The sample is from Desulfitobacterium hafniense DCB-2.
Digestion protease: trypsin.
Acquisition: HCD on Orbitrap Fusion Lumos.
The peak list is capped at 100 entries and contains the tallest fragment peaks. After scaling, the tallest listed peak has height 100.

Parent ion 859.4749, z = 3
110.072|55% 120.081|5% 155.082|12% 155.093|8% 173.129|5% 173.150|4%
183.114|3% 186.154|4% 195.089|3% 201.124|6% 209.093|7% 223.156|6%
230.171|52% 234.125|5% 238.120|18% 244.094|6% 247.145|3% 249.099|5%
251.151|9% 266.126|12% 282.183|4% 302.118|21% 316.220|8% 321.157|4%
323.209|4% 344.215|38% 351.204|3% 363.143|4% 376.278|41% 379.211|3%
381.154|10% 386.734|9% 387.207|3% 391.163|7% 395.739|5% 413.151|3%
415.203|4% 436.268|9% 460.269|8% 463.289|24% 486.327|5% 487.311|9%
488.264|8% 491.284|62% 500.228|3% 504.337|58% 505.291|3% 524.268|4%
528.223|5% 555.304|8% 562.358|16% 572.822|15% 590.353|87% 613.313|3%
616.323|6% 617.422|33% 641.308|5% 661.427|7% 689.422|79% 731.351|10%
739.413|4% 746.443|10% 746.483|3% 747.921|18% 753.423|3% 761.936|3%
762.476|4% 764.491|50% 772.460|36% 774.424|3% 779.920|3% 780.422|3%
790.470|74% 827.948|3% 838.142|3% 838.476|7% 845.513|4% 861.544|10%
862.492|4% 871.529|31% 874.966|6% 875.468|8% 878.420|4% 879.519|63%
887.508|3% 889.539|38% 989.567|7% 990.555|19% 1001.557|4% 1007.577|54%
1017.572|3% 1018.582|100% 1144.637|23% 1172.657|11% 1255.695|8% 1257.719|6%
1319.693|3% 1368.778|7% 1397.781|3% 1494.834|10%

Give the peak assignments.
376.278 (y1 +K[TMT6plex]) | 504.337 (y2 +Q) | 617.422 (y3 +I) | 764.491 (y4 +F) | 879.519 (y5 +D) | 1007.577 (y6 +Q) | 1144.637 (y7 +H) | 572.822 (y7(2+)) | 1257.719 (y8 +L) | 779.920 (y11(2+) +PGM[Oxidation]) | 344.215 (b1 +[TMT6plex]-N) | 491.284 (b2 +F) | 590.353 (b3 +V) | 689.422 (b4 +V) | 790.470 (b5 +T) | 889.539 (b6 +V) | 1018.582 (b7 +E) | 1172.657 (b9 +PG) | 1319.693 (b10 +M[Oxidation]) | 486.327 (y2-18) | 487.311 (y2-17) | 746.483 (y4-18) | 862.492 (y5-17) | 989.567 (y6-18) | 990.555 (y6-17) | 1397.781 (y10-64) | 1494.834 (y11-64) | 747.921 (y11-64(2+)) | 772.460 (b5-18) | 871.529 (b6-18) | 1001.557 (b7-17) | 1255.695 (b10-64) | 1368.778 (b11-64) | 316.220 (a1) | 463.289 (a2) | 562.358 (a3) | 661.427 (a4) | 762.476 (a5) | 861.544 (a6) | 838.142 (prec-64(3+)) | 155.082 (internal PG) | 173.129 (internal VT-28) | 183.114 (internal VT-18) | 201.124 (internal VT) | 223.156 (internal LH-28) | 244.094 (internal QD) | 247.145 (internal FV) | 251.151 (internal LH) | 266.126 (internal HQ) | 302.118 (internal PGM[Oxidation]) | 379.211 (internal LHQ) | 381.154 (internal HQD) | 391.163 (internal QDF) | 415.203 (internal PGM[Oxidation]L) | 528.223 (internal HQDF) | 110.072 (immonium H) | 120.081 (immonium F) | 230.171 (cleaved tag) | 780.422 (y11(2+) M+1) | 838.476 (prec-64(3+) M+1)

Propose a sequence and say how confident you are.
* [TMT6plex]-NFVVTVEPGM[Oxidation]LHQDFIQK[TMT6plex]	secure, 99%